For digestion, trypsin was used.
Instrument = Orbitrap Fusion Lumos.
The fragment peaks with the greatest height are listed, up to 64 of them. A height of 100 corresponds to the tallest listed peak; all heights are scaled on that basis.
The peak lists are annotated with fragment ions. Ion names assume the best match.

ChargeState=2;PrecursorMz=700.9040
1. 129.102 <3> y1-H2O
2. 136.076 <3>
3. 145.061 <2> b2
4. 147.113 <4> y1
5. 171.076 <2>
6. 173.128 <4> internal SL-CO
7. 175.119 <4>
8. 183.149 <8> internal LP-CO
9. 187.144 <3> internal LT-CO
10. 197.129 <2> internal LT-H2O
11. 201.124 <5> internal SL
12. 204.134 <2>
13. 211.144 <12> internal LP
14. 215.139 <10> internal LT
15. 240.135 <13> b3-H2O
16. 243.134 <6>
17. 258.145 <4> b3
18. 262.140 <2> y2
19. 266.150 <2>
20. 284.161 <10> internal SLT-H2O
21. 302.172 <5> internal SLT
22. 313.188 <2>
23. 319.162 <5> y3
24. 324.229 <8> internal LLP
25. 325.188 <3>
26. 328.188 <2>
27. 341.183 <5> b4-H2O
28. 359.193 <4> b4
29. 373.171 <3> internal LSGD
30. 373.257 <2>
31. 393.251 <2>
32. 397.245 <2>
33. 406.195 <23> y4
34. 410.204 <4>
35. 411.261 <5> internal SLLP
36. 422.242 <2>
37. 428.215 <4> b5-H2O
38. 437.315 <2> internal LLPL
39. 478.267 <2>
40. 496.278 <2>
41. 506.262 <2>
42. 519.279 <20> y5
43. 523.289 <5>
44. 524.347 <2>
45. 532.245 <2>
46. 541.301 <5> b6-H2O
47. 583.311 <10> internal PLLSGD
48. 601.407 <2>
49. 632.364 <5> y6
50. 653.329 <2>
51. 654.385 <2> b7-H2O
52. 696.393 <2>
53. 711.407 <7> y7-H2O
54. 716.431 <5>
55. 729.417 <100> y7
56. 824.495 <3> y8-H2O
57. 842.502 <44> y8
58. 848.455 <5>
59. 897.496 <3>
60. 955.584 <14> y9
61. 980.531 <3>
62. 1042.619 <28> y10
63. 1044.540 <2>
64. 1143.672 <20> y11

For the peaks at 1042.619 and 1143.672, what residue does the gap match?
Peak-to-peak difference 101.053; matches threonine (T), residue mass 101.048.

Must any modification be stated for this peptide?
No, none.

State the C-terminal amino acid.
Lysine (K)

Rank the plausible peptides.
GSLTSLLPLLSGDK, probability 0.99